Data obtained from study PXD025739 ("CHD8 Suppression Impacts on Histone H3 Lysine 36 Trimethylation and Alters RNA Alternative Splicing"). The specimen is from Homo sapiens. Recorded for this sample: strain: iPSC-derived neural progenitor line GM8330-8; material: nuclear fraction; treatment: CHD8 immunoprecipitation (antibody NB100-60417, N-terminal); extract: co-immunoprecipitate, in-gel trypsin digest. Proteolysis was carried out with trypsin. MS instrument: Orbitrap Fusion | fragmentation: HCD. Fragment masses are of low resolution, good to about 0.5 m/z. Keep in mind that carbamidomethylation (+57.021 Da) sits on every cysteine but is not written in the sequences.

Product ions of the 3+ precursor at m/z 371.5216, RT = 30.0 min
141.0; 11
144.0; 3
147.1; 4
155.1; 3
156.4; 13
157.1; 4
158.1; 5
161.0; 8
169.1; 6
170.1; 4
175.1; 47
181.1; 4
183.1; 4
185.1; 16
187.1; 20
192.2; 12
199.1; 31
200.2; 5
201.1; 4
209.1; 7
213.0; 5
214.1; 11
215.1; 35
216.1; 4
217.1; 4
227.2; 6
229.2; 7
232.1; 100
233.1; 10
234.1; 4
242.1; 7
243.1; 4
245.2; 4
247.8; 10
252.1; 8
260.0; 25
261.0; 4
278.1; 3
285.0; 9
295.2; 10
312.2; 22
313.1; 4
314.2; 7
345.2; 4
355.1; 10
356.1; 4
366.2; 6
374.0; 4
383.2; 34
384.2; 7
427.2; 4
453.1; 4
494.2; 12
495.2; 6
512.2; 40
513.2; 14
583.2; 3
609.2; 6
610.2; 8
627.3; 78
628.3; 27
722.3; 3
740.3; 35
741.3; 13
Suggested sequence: CVIIDEAHR (very high)
PTMs: only the fixed ones
Elemental formula: C46H77N15O15S
Mass error: -1.3 ppm
Share of listed intensity explained: 63%
Order not shown by the fragments: C1-V2
Matched peaks: 175.1 y1 | 312.2 y2 | 383.2 y3 | 192.2 y3²⁺ | 512.2 y4 | 627.3 y5 | 314.2 y5²⁺ | 740.3 y6 | 427.2 y7²⁺ | 260.0 b2 | 187.1 b3²⁺ | 158.1 y1-NH3 | 295.2 y2-NH3 | 494.2 y4-H2O | 242.1 b2-H2O | 232.1 a2 | 345.2 a3 | 247.8 y6³⁺ or y4-H2O²⁺ | 384.2 y3+i | 513.2 y4+i | 628.3 y5+i | 741.3 y6+i